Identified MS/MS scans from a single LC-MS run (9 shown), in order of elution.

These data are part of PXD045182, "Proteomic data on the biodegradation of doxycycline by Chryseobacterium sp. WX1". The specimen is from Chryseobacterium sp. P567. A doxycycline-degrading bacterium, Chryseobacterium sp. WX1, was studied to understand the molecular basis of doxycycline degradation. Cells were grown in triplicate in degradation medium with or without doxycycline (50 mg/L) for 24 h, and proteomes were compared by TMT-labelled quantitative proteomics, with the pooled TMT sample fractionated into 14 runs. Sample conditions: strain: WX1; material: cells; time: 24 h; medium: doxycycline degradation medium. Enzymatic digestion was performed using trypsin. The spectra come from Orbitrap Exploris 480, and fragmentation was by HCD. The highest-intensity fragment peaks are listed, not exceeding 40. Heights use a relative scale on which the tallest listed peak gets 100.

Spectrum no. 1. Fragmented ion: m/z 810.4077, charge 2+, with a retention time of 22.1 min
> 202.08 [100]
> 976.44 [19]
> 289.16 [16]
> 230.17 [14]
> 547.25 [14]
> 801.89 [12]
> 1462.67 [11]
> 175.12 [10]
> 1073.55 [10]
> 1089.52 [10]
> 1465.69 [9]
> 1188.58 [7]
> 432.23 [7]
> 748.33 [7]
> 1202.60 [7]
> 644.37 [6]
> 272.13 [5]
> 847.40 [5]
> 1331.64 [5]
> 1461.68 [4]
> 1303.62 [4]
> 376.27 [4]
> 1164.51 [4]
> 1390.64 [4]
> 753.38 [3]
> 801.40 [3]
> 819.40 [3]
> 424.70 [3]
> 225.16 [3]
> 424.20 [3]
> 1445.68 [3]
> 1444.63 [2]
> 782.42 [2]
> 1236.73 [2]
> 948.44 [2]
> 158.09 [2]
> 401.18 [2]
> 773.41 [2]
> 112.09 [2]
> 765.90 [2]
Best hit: [TMT6plex]-SDDSNVEIIENR (prob. 0.99)
Mods: a TMT 6/10/11-plex tag on the N-terminus; Explained intensity: 53%; Protein: Adenylate kinase (adk, A0A411DQV6); Stretches of unproven order: S4-N5
Explained peaks: b7 976.44, y2 289.16, whole tag 230.17, b3 547.25, precursor-NH3++ 801.89, y1 175.12, y9 1073.55, b8 1089.52, y10 1188.58, b2 432.23, b5 748.33, b9 1202.60, y5 644.37, y2-NH3 272.13, b6 847.40, b10 1331.64, y11 1303.62, precursor-H2O++ 801.40, a6 819.40, b11 1445.68, a7 948.44, y1-NH3 158.09, y3-NH3 401.18, y6 773.41, imm R-NH3 112.09

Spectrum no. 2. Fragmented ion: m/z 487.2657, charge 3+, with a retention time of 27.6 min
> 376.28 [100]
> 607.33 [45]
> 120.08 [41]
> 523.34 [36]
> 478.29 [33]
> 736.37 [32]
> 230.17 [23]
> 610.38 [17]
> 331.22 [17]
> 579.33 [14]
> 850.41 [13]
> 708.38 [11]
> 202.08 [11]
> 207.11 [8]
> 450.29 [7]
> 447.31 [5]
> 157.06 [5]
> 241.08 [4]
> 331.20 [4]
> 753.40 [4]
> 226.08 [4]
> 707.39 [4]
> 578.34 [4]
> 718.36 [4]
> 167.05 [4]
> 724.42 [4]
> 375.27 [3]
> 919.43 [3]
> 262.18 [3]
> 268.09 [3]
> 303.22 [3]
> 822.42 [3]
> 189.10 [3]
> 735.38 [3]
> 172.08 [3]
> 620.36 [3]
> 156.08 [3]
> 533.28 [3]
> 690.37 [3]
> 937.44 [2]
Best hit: [TMT6plex]-TFEENSFK[TMT6plex] (prob. 0.99)
Mods: a TMT 6/10/11-plex tag on the N-terminus and a TMT 6/10/11-plex tag on K8; Explained intensity: 84%; Protein: Pyrroline-5-carboxylate reductase (proC, A0A411DK51); Stretches of unproven order: none
Explained peaks: y1 376.28, b3 607.33, imm F 120.08, y2 523.34, b2 478.29, b4 736.37, whole tag 230.17, y3 610.38, b1 331.22, a3 579.33, b5 850.41, a4 708.38, a2 450.29, y4-NH3 707.39, b4-H2O 718.36, y4 724.42, b6-H2O 919.43, y2++ 262.18, a1 303.22, a5 822.42, b6 937.44

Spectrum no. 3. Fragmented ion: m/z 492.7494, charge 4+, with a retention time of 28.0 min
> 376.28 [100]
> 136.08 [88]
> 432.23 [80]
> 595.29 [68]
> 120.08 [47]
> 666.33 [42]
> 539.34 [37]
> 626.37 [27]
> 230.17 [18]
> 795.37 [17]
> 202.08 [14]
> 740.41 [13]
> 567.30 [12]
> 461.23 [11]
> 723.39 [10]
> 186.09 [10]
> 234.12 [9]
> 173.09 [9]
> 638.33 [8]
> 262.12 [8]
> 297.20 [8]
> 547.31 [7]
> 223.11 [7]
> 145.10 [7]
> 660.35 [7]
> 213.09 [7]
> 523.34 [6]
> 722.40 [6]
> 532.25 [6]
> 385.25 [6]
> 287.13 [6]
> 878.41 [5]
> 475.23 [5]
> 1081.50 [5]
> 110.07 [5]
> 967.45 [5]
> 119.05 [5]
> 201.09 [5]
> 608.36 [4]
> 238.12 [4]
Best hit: [TMT6plex]-SDYAETANFNSYK[TMT6plex] (prob. 0.99)
Mods: a TMT 6/10/11-plex tag on the N-terminus and a TMT 6/10/11-plex tag on K13; Explained intensity: 87%; Stretches of unproven order: S1-D2, T6-A7
Explained peaks: y1 376.28, imm Y 136.08, b2 432.23, b3 595.29, imm F 120.08, b4 666.33, y2 539.34, y3 626.37, whole tag 230.17, b5 795.37, y4 740.41, a3 567.30, y4-NH3 723.39, AN internal 186.09, NF-CO internal 234.12, TA internal 173.09, a4 638.33, NF internal 262.12, TA-CO internal 145.10, y4-H2O 722.40, TAN internal 287.13, b6-H2O 878.41, b8 1081.50, b7 967.45, AE internal 201.09, y3-H2O 608.36

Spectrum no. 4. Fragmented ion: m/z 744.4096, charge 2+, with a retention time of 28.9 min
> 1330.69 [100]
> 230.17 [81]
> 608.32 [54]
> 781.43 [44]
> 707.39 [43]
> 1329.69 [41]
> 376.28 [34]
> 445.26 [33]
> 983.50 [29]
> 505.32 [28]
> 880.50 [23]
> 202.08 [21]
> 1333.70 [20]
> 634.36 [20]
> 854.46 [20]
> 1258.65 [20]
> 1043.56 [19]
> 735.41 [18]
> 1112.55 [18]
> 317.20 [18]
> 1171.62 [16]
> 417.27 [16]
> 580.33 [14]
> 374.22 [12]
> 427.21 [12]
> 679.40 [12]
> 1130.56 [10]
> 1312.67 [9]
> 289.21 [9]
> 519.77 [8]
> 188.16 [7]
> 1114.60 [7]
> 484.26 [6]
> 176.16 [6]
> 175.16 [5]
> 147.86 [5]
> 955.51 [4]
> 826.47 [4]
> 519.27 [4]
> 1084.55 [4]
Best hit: [TMT6plex]-SGAYVFEEK[TMT6plex] (prob. 0.99)
Mods: a TMT 6/10/11-plex tag on the N-terminus and a TMT 6/10/11-plex tag on K9; Explained intensity: 68%; Stretches of unproven order: none
Explained peaks: whole tag 230.17, b4 608.32, y4 781.43, b5 707.39, y1 376.28, b3 445.26, b7 983.50, y2 505.32, y5 880.50, y3 634.36, b6 854.46, y6 1043.56, precursor-H2O++ 735.41, b8 1112.55, b1 317.20, y8 1171.62, a3 417.27, a4 580.33, b2 374.22, a5 679.40, a1 289.21, y7 1114.60, a7 955.51, a6 826.47, a8 1084.55

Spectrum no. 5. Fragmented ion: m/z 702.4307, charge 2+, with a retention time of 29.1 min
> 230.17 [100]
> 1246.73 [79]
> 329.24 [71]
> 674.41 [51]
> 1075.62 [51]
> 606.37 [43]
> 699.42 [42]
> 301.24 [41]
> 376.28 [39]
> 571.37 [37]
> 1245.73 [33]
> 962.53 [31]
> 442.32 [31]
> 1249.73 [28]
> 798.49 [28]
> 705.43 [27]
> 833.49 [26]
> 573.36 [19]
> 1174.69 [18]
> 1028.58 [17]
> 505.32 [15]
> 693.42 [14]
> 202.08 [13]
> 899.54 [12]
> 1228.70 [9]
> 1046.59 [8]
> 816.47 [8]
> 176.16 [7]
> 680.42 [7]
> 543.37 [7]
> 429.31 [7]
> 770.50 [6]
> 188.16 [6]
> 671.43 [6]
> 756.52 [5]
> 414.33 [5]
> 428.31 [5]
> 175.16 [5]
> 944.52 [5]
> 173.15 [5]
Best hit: [TMT6plex]-VLEQVTEK[TMT6plex] (prob. 0.99)
Mods: a TMT 6/10/11-plex tag on the N-terminus and a TMT 6/10/11-plex tag on K8; Explained intensity: 68%; Stretches of unproven order: none
Explained peaks: whole tag 230.17, b1 329.24, y7 1075.62, y3 606.37, b4 699.42, a1 301.24, y1 376.28, b3 571.37, y6 962.53, b2 442.32, b5 798.49, y4 705.43, y5 833.49, b7 1028.58, y2 505.32, precursor-H2O++ 693.42, b6 899.54, y5-NH3 816.47, a3 543.37, a5 770.50, a4 671.43, a2 414.33, y6-H2O 944.52

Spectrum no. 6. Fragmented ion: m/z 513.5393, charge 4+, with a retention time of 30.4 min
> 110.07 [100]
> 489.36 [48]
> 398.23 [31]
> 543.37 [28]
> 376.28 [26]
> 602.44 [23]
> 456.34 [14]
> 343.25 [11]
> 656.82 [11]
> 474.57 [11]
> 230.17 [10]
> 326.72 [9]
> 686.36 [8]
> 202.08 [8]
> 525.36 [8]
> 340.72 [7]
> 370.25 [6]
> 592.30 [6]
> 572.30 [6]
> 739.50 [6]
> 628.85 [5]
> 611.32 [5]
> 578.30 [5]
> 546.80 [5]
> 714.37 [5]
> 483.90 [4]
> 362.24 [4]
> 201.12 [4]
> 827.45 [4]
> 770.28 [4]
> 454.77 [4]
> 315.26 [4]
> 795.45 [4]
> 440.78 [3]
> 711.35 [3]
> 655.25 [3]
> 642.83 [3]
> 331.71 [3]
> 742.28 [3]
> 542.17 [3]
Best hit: [TMT6plex]-IISHDIDC[Carbamidomethyl]EHLLK[TMT6plex] (prob. 0.99)
Mods: a TMT 6/10/11-plex tag on the N-terminus, carbamidomethylation on C8 and a TMT 6/10/11-plex tag on K13; Explained intensity: 83%; Protein: Universal stress protein (EU348_05550, A0A411DJZ1); Stretches of unproven order: D7-C8
Explained peaks: imm H 110.07, y2 489.36, b5++ 398.23, b3 543.37, y1 376.28, y3 602.44, b2 456.34, b1 343.25, b9++ 656.82, whole tag 230.17, y9++ 686.36, b3-H2O 525.36, b4++ 340.72, y4++ 370.25, b8++ 592.30, y7++ 572.30, y4 739.50, y8++ 628.85, b10+++ 483.90, IS internal 201.12, b6++ 454.77, a1 315.26, b5 795.45, b4-H2O++ 331.71, DC[Carbamidomethyl]EH internal 542.17

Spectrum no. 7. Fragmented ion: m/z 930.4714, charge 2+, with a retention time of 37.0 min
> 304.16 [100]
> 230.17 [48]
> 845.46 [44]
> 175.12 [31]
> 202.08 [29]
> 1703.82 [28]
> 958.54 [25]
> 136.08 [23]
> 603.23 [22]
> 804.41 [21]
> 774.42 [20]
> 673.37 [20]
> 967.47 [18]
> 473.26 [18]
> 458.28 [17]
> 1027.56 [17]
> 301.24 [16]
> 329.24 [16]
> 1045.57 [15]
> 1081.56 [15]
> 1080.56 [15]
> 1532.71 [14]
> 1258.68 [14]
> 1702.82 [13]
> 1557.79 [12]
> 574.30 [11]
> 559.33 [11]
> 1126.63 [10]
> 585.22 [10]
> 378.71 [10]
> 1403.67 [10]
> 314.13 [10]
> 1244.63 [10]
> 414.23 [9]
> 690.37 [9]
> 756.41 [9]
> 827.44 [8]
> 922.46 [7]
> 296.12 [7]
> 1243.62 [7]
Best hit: [TMT6plex]-VETMNYLYVVDER (prob. 0.99)
Mods: a TMT 6/10/11-plex tag on the N-terminus; Explained intensity: 48%; Stretches of unproven order: V9-D11
Explained peaks: y2 304.16, whole tag 230.17, y1 175.12, imm Y 136.08, b5 804.41, b6 967.47, b2 458.28, a1 301.24, b1 329.24, b7 M+1 1081.56, b7 1080.56, b3 559.33, b8 M+1 1244.63, b4 690.37, b8 1243.62

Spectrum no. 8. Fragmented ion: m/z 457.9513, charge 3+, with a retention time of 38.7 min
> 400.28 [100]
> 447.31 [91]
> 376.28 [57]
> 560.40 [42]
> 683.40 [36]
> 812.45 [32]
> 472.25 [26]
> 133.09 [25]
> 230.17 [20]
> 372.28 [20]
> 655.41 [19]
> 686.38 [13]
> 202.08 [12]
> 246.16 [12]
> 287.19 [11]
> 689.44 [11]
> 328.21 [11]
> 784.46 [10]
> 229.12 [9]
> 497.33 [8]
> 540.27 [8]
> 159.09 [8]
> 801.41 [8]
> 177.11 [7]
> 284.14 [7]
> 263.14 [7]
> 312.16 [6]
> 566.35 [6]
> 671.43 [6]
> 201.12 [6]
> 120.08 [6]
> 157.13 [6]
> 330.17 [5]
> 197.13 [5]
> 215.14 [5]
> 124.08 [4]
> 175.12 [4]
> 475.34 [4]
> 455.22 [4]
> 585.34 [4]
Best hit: [TMT6plex]-GLPWELAK[TMT6plex] (prob. 0.99)
Mods: a TMT 6/10/11-plex tag on the N-terminus and a TMT 6/10/11-plex tag on K8; Explained intensity: 70%; Stretches of unproven order: none
Explained peaks: b2 400.28, y2 447.31, y1 376.28, y3 560.40, b4 683.40, b5 812.45, whole tag 230.17, a2 372.28, a4 655.41, b1 287.19, y4 689.44, a5 784.46, b3 497.33, imm W 159.09, PW internal 284.14, y4-H2O 671.43

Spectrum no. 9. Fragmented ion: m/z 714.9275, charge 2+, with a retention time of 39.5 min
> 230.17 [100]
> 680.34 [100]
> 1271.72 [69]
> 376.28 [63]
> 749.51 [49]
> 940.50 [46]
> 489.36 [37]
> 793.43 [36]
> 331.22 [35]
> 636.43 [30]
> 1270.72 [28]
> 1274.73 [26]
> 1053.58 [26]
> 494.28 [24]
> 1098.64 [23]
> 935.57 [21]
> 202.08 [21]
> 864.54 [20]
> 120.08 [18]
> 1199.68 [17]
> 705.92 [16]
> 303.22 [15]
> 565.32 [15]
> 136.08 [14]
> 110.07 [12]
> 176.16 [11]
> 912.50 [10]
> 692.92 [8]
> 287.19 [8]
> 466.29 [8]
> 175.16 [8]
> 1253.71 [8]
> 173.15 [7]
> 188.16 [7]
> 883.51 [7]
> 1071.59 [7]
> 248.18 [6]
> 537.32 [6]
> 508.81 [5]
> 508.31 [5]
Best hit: [TMT6plex]-TYADLFLK[TMT6plex] (prob. 0.99)
Mods: a TMT 6/10/11-plex tag on the N-terminus and a TMT 6/10/11-plex tag on K8; Explained intensity: 73%; Stretches of unproven order: none
Explained peaks: whole tag 230.17, b4 680.34, y1 376.28, y4 749.51, b6 940.50, y2 489.36, b5 793.43, b1 331.22, y3 636.43, b7 1053.58, b2 494.28, y7 1098.64, y6 935.57, y5 864.54, imm F 120.08, precursor-H2O++ 705.92, a1 303.22, b3 565.32, imm Y 136.08, a6 912.50, a2 466.29, a3 537.32